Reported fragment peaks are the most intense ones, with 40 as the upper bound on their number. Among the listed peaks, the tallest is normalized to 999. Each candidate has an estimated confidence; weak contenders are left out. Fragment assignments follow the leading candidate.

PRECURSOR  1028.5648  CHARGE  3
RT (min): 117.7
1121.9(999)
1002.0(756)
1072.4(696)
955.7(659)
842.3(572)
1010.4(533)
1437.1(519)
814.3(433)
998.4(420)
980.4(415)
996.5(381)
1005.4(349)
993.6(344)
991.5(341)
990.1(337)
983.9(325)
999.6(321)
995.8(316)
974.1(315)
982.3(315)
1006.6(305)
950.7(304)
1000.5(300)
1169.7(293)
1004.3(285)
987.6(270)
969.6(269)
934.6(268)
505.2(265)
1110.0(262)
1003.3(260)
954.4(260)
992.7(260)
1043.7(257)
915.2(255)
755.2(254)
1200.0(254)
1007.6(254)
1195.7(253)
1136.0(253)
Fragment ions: 505.2 = y2 +EK(tmt) | 755.2 = y4 +SY | 842.3 = y5 +S | 998.4 = y7 +GV | 1136.0 = y18^2 | 814.3 = b6 | 1043.7 = b17^2 | 1072.4 = b18^2 +G | 1121.9 = b19^2 +V | 1200.0 = b21-H2O^2 or b21-NH3^2 | 999.6 = y7 iso1
First choice: (tmt)-ITGSILPFLDESLLEDLGVSSYEK(tmt)
Probability: 0.60
Other contenders: none of these (0.40)
Measured neutral mass: 3082.673 Da

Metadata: The sample originates from Sus scrofa domesticus. Lung proteins extracted by boiling in SDS/NP-40 lysis buffer, BCA and in-gel quantitation, TMT 11-plex labelling, peptide fractionation, Orbitrap LC-MS with MS2, SPS-MS3 or RTS-MS3 acquisition. Recorded for this sample: material: lung tissue; tmt mix: control and hydrogen sulfide inhalation lung samples; fraction: fraction 4. Digestion was done with trypsin. Spectra were acquired by CID fragmentation; the instrument was Orbitrap Fusion Lumos. Fragment masses are of low resolution, good to about 0.5 m/z.